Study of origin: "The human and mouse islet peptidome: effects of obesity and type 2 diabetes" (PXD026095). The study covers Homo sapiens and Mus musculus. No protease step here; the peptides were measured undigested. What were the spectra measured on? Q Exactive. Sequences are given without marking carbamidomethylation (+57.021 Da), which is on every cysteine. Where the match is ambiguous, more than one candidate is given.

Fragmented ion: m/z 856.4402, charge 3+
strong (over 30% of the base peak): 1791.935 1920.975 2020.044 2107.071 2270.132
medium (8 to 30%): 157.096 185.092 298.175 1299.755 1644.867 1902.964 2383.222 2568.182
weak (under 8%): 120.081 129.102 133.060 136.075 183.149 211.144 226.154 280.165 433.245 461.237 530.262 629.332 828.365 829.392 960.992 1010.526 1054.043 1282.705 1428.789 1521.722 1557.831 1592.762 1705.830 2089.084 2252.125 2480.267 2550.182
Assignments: 1299.76 is y11, 1428.79 is y12 +E, 1557.83 is y13 +E, 1644.87 is y14 +S, 1791.94 is y15 +F, 1920.98 is y16 +E, 960.99 is y16++, 2020.04 is y17 +V, 1010.53 is y17++, 2107.07 is y18 +S, 1054.04 is y18++, 2270.13 is y19 +Y, 2383.22 is y20 +L, 2480.27 is y21 +P, 185.09 is b2 +SP, 298.18 is b3 +L, 461.24 is b4 +Y, 1902.96 is y16-H2O, 2252.13 is y19-H2O, 280.17 is b3-H2O, 530.26 is b5-H2O, 629.33 is b6-H2O, 157.10 is a2, 433.25 is a4, 183.15 is internal PL-CO, 211.14 is internal PL, 120.08 is imm. F, 136.08 is imm. Y
Rank 1: SPLYSVEFSEEPFGVIVRRQLD (99%)
Molecular formula: C117H179N29O36
Precursor error: -3.1 ppm
Explained intensity: 89%
Bond coverage: 11 of 21
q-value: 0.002
Protein's organism: Homo sapiens
Precursor neutral mass: 2566.299 Da